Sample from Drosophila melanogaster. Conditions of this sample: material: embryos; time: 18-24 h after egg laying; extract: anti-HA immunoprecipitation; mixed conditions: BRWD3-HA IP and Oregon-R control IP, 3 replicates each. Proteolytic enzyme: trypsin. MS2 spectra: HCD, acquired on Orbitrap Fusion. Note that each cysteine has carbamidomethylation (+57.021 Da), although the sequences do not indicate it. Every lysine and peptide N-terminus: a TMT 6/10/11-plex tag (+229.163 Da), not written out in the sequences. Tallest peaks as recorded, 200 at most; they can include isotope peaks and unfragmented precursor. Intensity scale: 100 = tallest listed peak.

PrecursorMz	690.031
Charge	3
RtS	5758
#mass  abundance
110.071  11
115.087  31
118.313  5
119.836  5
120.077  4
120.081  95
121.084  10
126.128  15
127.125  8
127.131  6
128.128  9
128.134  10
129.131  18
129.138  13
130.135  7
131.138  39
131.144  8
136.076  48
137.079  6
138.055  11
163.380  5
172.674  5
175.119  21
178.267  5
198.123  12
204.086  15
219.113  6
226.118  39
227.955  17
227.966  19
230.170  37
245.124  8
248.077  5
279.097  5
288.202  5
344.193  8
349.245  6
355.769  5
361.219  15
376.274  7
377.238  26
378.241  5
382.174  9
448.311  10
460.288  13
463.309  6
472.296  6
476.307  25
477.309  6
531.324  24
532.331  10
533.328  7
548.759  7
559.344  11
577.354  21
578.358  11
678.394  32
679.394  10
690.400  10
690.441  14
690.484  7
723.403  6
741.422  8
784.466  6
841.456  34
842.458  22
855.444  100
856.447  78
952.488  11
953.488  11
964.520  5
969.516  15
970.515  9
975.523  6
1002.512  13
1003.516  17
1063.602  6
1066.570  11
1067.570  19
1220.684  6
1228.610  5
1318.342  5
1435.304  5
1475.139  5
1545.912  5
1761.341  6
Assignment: FVTYDFPQYFAVVSR 99%
PTMs: only the fixed ones; Elemental formula: C98[13C]4H143N20[15N]O25; Calculated mass: 2067.0669 Da; Bond coverage: 12 of 14; From protein: Ankyrin 2, isoform U (Ank2, M9MRX4); Residues: 1071-1085; Precursor neutral mass: 2067.071 Da; Residues whose order the peaks leave open: Y4-D5, V13-S14
Assignments: immonium F = 120.081, immonium F isotope = 121.084, reporter ion = 126.128, reporter ion = 127.125, reporter ion = 127.131, reporter ion = 128.128, reporter ion = 128.134, reporter ion = 129.131, reporter ion = 129.138, reporter ion = 130.135, reporter ion = 131.138, reporter ion = 131.144, immonium Y = 136.076, immonium Y isotope = 137.079, y1 = 175.119, int(PQ-CO) = 198.123, int(FA) = 219.113, int(PQ) = 226.118, cleaved tag = 230.170, y2-NH3 = 245.124, int(YD) = 279.097, y3-NH3 = 344.193, a1 = 349.245, y3 = 361.219, b1 = 377.238, b1 isotope = 378.241, int(YFA) = 382.174, a2 = 448.311, y4 = 460.288, b2 = 476.307, b2 isotope = 477.309, y5 = 531.324, y5 isotope = 532.331, b3-H2O = 559.344, b3 = 577.354, b3 isotope = 578.358, y6 = 678.394, y6 isotope = 679.394, y7 = 841.456, y7 isotope = 842.458, b5 = 855.444, b5 isotope = 856.447, y8-NH3 = 952.488, y8-NH3 isotope = 953.488, y8 = 969.516, y8 isotope = 970.515, b6 = 1002.512, b6 isotope = 1003.516, y9 = 1066.570